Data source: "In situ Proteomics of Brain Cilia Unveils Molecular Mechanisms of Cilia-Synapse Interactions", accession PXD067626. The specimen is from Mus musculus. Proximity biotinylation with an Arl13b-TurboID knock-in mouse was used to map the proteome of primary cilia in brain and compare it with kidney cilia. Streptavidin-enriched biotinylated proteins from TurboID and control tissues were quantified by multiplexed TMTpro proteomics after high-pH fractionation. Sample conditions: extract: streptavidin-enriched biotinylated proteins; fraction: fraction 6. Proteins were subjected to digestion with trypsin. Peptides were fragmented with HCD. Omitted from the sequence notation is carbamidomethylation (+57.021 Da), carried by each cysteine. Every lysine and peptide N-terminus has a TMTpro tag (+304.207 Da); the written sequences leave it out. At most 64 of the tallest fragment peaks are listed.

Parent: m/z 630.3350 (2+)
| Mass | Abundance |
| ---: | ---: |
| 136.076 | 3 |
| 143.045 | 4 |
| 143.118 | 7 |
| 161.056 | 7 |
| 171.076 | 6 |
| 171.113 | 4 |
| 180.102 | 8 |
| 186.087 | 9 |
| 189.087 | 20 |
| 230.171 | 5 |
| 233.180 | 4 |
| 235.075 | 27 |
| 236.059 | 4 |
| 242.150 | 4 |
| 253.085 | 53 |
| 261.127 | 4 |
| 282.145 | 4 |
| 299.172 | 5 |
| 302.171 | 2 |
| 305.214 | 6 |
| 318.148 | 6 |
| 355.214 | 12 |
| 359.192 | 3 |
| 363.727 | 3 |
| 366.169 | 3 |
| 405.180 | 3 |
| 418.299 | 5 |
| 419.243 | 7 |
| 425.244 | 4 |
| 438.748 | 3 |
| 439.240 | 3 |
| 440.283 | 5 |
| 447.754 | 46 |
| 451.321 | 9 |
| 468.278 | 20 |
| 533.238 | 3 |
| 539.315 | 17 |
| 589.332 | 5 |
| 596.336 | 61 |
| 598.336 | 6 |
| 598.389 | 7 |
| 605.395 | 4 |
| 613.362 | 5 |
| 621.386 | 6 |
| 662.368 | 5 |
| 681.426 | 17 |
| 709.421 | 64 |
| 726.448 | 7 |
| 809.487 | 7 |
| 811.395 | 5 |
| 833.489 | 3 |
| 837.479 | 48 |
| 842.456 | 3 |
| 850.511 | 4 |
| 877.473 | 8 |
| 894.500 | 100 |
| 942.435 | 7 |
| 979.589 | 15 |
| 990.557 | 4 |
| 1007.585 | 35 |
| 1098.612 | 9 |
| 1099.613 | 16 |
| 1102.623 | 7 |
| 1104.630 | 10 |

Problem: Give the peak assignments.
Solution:
ion	m/z
b6	894.500
b4	709.421
b3	596.336
y2	253.085
b5	837.479
b7	1007.585
y2-H2O	235.075
b1	468.278
y2-CH4SO	189.087
b2	539.315
a4	681.426
a7	979.589
int QG	186.087
b6-NH3	877.473
a5	809.487
int GL-CO	143.118
int GLM[Oxidation]	318.148
precursor-CH4SO(2+)	598.336
whole tag	305.214
a1	440.283
int GLQ	299.172
b7-NH3	990.557
int GL	171.113
int LQ	242.150
int LM[Oxidation]	261.127
y3	366.169
imm. Y	136.076
y4-H2O	405.180
y5-H2O	533.238
y4-CH4SO	359.192
y3-CH4SO	302.171

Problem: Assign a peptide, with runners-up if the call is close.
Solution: YAGLQGLM[Oxidation]S
Match confidence: very strong, 99%

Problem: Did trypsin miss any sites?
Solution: None.

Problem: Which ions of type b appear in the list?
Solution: b1, b2, b3, b4, b5, b6 and b7.